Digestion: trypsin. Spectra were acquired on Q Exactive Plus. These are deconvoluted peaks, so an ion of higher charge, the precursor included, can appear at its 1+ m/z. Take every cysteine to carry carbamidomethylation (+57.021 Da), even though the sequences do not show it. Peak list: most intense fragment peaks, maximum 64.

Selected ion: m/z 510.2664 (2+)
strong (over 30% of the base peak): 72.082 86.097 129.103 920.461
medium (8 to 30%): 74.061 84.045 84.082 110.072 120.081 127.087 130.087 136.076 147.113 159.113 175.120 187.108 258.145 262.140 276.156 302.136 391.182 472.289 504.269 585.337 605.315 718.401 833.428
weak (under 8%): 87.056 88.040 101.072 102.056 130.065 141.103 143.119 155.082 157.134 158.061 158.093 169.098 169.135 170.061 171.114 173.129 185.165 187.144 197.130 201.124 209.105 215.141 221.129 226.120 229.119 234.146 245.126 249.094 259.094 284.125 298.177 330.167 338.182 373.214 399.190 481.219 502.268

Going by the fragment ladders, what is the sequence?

The precursor m/z of 510.2664 at charge 2+ translates to a neutral mass of 1018.518 Da.

From the C-terminus, the y series, with water plus one proton (19.018) as its origin:
y1 147.113: +128.095 = K
y2 276.156: +129.043 = E
y3 391.182: +115.026 = D
y4 504.269: +113.087 = L/I
y5 605.315: +101.046 = T
y6 718.401: +113.086 = L/I
y7 833.428: +115.027 = D
y8 920.461: +87.033 = S
From the final y ion to the full peptide (MH+): 99.06 = V

Here is the b series, read from the N-terminus and starting from a proton (1.007):
b2 187.108: +186.101 = a mass that would fit S + V
b3 302.136: +115.028 = D

With a calculated mass of 1018.518 Da, VSDITLDEK is the matched peptide. The ladders do not distinguish L from I.

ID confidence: firm, 99%
Peak assignments: y1 = 147.113; y2 = 276.156; y3 = 391.182; y4 = 504.269; y5 = 605.315; y6 = 718.401; y7 = 833.428; y8 = 920.461; b2 = 187.108; b3 = 302.136; y1-H2O = 129.103; y1-NH3 = 130.087; y2-H2O = 258.145; b2-H2O = 169.098; b3-H2O = 284.125; a2 = 159.113; int IT-CO = 187.144; int IT-H2O = 197.130; int DI-CO = 201.124; int IT = 215.141; int DI = 229.119; int DIT = 330.167; immonium V = 72.082; immonium T = 74.061; immonium E-H2O = 84.045; immonium K-NH3 = 84.082; immonium L/I = 86.097; immonium D = 88.040; immonium E = 102.056